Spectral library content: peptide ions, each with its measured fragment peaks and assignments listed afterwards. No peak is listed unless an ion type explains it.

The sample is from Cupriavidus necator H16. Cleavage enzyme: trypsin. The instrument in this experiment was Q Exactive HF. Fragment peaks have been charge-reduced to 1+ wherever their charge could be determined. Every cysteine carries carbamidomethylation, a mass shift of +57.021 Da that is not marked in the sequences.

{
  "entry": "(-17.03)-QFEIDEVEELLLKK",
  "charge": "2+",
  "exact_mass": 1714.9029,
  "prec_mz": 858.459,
  "peak_list": [[102.055,1.000,"immonium E"],[120.081,0.175,"immonium F"],[129.102,0.736,"y1-H2O"],[130.086,0.152,"y1-NH3"],[147.113,0.333,"y1"],[201.123,0.087,"internal ID-CO"],[215.139,0.127,"internal EI-CO"],[225.123,0.096,"internal EI-H2O"],[229.119,0.200,"internal ID"],[231.113,0.687,"a2"],[242.186,0.140,"internal LK"],[243.135,0.069,"internal EI"],[245.077,0.240,"internal DE"],[257.198,0.079,"y2-H2O"],[259.109,0.697,"b2"],[275.208,0.395,"y2"],[340.150,0.133,"internal EID-H2O"],[344.145,0.109,"internal DEV"],[358.161,0.366,"internal EID"],[360.157,0.143,"a3"],[372.177,0.124,"internal EEL"],[388.150,0.795,"b3"],[388.292,0.211,"y3"],[471.244,0.086,"internal VEEL"],[487.202,0.068,"internal EIDE"],[501.235,0.196,"b4"],[501.373,0.141,"y4"],[614.460,0.113,"y5"],[616.259,0.098,"b5"],[743.501,0.115,"y6"],[745.302,0.094,"b6"],[872.540,0.287,"y7"],[971.608,0.243,"y8"],[1100.655,0.145,"y9"],[1215.687,0.393,"y10"],[1328.784,0.050,"y11"]]
}
How sure: 0.99

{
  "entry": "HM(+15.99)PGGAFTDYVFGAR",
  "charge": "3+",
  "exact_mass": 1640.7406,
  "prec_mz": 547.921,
  "peak_list": [[110.072,0.129,"immonium H"],[112.087,0.018,"immonium R-NH3"],[120.081,1.000,"immonium F"],[136.076,0.713,"immonium Y"],[158.093,0.067,"y1-NH3"],[175.119,0.235,"y1"],[205.098,0.039,"internal FG"],[217.083,0.052,"internal TD"],[221.104,0.069,"b2-CH4SO"],[246.157,0.031,"y2"],[283.141,0.025,"internal PGGA"],[285.101,0.234,"b2"],[286.151,0.061,"y3-NH3"],[303.178,0.117,"y3"],[380.148,0.021,"internal TDY"],[433.220,0.078,"y4-NH3"],[450.247,0.392,"y4"],[503.238,0.044,"b6-CH4SO"],[567.238,0.186,"b6"],[650.308,0.021,"b7-CH4SO"],[712.378,0.172,"y6"],[714.306,0.056,"b7"],[827.401,0.097,"y7"],[866.378,0.028,"b9-CH4SO"],[928.443,0.022,"y8"],[930.369,0.043,"b9"]]
}
How sure: 0.99

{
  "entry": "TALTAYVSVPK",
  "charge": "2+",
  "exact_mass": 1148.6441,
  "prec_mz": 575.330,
  "peak_list": [[129.103,0.206,"y1-H2O"],[130.087,0.057,"y1-NH3"],[136.076,0.195,"immonium Y"],[145.097,1.000,"a2"],[147.113,0.142,"y1"],[157.134,0.072,"internal AL-CO"],[169.134,0.030,"internal VP-CO"],[173.092,0.902,"b2"],[185.129,0.054,"internal AL"],[187.144,0.137,"internal LT-CO"],[197.128,0.092,"internal VP"],[207.113,0.031,"internal AY-CO"],[215.139,0.137,"internal LT"],[226.155,0.088,"y2-H2O"],[235.107,0.073,"internal AY"],[235.145,0.030,"internal YV-CO"],[244.166,0.648,"y2"],[263.140,0.032,"internal YV"],[268.165,0.104,"b3-H2O"],[286.176,0.129,"b3"],[332.161,0.040,"internal YVS-H2O"],[334.177,0.049,"internal AYV"],[336.156,0.086,"internal TAY"],[343.234,0.048,"y3"],[350.171,0.029,"internal YVS"],[369.216,0.029,"b4-H2O"],[430.263,0.082,"y4"],[440.250,0.034,"b5-H2O"],[529.336,0.044,"y5"],[603.312,0.071,"b6-H2O"],[621.323,0.023,"b6"],[692.396,0.102,"y6"],[763.444,0.070,"y7"],[864.479,0.184,"y8"],[977.561,0.064,"y9"]]
}
How sure: 0.99

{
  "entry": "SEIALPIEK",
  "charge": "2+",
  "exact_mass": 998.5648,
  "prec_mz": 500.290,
  "peak_list": [[102.056,0.112,"immonium E"],[129.103,0.228,"y1-H2O"],[130.086,0.090,"y1-NH3"],[147.113,0.187,"y1"],[157.134,0.092,"internal IA-CO"],[183.150,0.278,"internal LP-CO"],[185.129,0.188,"internal IA"],[189.087,1.000,"a2"],[211.144,0.142,"internal LP"],[217.082,0.863,"b2"],[258.145,0.181,"y2-H2O"],[276.157,0.207,"y2"],[330.166,0.076,"b3"],[340.187,0.182,"internal PIE"],[486.293,0.812,"y4"],[599.374,0.201,"y5"],[670.415,0.329,"y6"],[783.495,0.139,"y7"]]
}
How sure: 0.99

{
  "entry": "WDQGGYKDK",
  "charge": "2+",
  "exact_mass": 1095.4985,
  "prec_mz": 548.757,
  "peak_list": [[101.071,0.101,"immonium Q"],[129.102,0.739,"y1-H2O"],[130.086,0.106,"y1-NH3"],[136.076,0.168,"immonium Y"],[147.112,0.115,"y1"],[159.092,1.000,"immonium W"],[244.128,0.033,"y2-H2O"],[262.139,0.074,"y2"],[302.114,0.074,"b2"],[390.235,0.058,"y3"],[667.336,0.109,"y6"],[778.369,0.064,"y7-NH3"],[795.398,0.047,"y7"],[910.420,0.117,"y8"]]
}
How sure: 0.99

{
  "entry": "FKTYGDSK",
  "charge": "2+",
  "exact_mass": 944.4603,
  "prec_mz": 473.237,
  "peak_list": [[120.081,0.221,"immonium F"],[129.102,1.000,"y1-H2O"],[130.087,0.053,"y1-NH3"],[136.076,0.044,"immonium Y"],[147.113,0.065,"y1"],[216.136,0.041,"y2-H2O"],[234.145,0.174,"y2"],[237.124,0.045,"internal TY-CO"],[265.119,0.030,"internal TY"],[276.170,0.055,"b2"],[406.193,0.033,"y4"],[569.260,0.029,"y5"],[670.300,0.104,"y6"]]
}
How sure: 0.99